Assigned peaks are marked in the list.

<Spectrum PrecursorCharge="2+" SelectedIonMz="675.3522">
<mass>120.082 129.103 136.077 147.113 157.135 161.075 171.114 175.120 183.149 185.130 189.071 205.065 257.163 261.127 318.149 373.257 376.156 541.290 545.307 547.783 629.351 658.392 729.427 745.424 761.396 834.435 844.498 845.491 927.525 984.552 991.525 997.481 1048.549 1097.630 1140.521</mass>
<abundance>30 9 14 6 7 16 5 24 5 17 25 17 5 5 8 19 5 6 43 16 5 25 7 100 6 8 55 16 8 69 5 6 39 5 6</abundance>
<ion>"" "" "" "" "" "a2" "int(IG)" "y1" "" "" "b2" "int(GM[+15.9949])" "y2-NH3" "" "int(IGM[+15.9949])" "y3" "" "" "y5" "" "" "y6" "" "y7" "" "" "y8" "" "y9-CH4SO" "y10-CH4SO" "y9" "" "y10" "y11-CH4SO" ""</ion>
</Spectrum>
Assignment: GMIGM[+15.9949]VSIGDVVR, probability 0.99
Monoisotopic mass: 1348.6843 Da
Precursor error: +4.1 ppm
Cleavages seen: 9 of 12
Measured neutral mass: 1348.690 Da

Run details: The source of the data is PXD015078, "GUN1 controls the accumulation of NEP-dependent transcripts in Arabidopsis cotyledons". Source species: Arabidopsis thaliana. Soluble protein extracts from 6-day-old seedlings grown on plates with or without the plastid translation inhibitor lincomycin were analysed by DDA proteomics to find chloroplast transit peptide fragments. Wild type and gun1 mutants were compared; the runs here are wild type (Col-0) only. Experimental condition: strain: Col-0; genotype: wild type; material: seedlings (cotyledons); treatment: lincomycin; time: 6 days after sowing; extract: soluble protein fraction. Digest: trypsin. Analysis was carried out on Q Exactive.